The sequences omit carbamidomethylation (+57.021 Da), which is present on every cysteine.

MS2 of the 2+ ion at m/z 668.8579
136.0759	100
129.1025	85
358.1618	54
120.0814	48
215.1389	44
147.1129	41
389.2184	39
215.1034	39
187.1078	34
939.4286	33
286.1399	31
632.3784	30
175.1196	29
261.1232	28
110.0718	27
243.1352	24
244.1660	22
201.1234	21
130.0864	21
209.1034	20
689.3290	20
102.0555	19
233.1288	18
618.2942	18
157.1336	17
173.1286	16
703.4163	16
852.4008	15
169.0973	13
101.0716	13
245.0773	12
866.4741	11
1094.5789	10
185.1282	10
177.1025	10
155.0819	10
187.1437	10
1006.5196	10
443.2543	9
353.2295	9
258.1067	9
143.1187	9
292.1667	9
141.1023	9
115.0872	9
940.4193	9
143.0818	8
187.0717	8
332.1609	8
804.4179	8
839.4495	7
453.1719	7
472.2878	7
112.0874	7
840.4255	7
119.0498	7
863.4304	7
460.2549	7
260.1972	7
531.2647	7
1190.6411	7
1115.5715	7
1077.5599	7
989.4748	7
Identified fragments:
y1 +K	147.11
y2 +P	244.17
y5 +PYK	632.38
y6 +A	703.42
y7 +Y	866.47
b2 +LE	243.14
b3 +D	358.16
y1-H2O	129.10
y1-NH3	130.09
y9-NH3	1077.56
a2	215.14
YAP internal	332.16
PYK internal	389.22
APYK internal	460.25
Imm-E	102.06
Imm-Y	136.08
Proposed peptide: LEDLYAPYKPK
Match probability: 99%
Modified residues: none
Calculated monoisotopic mass: 1335.7075 Da
Mass error: -4.6 ppm
Cleavages seen: 7 of 10
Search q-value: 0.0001
Taxon: Bordetella bronchiseptica
Further peaks fit a co-eluting peptide: DVALSYASANGGGR [z=2] - y1 175.12, b2 215.10, b3 286.14, y6 531.26, y7 618.29, y8 689.33, y9 852.40, y10 939.43

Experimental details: Sampled organism(s): Bordetella bronchiseptica. Sample conditions: material: cells; medium: Stainer-Scholte medium. Protein digestion was performed with trypsin. Mass spectrometer used: Q Exactive.